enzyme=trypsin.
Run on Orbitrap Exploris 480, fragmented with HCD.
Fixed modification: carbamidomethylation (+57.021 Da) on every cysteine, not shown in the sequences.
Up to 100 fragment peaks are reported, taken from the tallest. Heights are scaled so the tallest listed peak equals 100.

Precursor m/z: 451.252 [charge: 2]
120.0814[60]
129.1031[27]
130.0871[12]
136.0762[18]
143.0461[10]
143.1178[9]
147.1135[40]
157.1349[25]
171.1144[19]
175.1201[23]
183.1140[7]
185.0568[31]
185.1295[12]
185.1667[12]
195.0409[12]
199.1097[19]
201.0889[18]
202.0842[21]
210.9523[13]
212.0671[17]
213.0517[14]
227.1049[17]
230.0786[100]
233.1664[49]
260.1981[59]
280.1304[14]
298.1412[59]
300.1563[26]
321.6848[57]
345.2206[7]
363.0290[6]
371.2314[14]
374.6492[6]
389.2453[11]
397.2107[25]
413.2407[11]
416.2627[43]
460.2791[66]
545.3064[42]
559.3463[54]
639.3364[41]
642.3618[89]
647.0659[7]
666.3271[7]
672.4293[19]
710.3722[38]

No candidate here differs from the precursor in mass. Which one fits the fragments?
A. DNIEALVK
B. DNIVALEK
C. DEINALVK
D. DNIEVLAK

B: DNIVALEK. b and y ions that find a matching peak: 4 for A, 6 for B, 1 for C and 4 for D.

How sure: highly likely
Other possibilities: DNIVAELK (less likely)
Peaks accounted for for the first candidate: y1-H2O+ (129.1031); y1-NH3+ (130.0871); y1+ (147.1135); a2+ (202.0842); b2-H2O+ (212.0671); b2-NH3+ (213.0517); b2+ (230.0786); y3-H2O+ (371.2314); y3+ (389.2453); int(VALE) (413.2407); y4+ (460.2791); y5+ (559.3463); y6+ (672.4293)